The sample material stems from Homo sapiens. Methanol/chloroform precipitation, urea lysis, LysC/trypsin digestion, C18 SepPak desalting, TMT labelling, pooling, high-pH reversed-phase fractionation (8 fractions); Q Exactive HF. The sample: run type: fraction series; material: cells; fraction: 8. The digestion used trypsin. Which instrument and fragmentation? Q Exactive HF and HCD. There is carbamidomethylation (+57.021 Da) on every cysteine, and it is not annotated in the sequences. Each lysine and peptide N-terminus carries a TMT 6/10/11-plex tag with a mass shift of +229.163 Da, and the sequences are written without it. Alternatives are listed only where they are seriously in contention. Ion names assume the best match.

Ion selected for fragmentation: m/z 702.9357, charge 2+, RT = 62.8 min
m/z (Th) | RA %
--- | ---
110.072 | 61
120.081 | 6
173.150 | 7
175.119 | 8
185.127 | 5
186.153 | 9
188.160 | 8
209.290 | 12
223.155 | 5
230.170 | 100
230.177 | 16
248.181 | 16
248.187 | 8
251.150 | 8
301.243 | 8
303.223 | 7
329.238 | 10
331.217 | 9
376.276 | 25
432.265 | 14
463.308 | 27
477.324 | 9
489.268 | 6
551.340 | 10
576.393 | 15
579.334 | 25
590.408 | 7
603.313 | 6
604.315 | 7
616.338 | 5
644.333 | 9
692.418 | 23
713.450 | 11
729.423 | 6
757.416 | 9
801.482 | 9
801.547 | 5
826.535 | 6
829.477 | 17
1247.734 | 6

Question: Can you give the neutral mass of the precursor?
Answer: 1403.857 Da [(m/z − 1.00728) × 2].

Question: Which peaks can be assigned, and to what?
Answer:
* 376.276 = y1
* 463.308 = y2
* 576.393 = y3
* 713.450 = y4
* 826.535 = y5
* 331.217 = b1
* 432.265 = b2
* 579.334 = b3
* 692.418 = b4
* 829.477 = b5
* 303.223 = a1
* 551.340 = a3
* 801.482 = a5
* 223.155 = int LH-CO
* 251.150 = int LH
* 110.072 = immonium H
* 120.081 = immonium F
* 230.170 = cleaved tag

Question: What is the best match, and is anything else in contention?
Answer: TTFLHISK
Confidence in the match: 0.99

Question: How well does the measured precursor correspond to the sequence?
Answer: That is an error of +1.9 ppm, since the calculated m/z is 702.9344.

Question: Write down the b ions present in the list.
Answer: b1, b2, b3, b4 and b5.

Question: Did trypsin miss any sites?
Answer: None were missed.

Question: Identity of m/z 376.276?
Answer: m/z 376.276 represents y1, namely the last residue (K), charge 1+.